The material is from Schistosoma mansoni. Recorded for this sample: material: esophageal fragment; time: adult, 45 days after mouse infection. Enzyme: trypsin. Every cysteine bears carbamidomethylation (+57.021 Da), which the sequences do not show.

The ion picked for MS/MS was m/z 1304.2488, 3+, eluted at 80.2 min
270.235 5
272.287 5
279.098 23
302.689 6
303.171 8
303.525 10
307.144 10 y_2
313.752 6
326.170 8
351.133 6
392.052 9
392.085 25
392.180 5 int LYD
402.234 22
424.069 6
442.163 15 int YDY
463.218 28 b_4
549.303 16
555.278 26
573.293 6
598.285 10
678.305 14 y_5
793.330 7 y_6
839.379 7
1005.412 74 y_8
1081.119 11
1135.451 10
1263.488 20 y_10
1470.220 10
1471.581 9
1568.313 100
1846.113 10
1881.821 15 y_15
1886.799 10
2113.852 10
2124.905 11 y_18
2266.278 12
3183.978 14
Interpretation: ALYDYVGQDGDEISFLAGDTFEKLEEPDDQGWCK 60%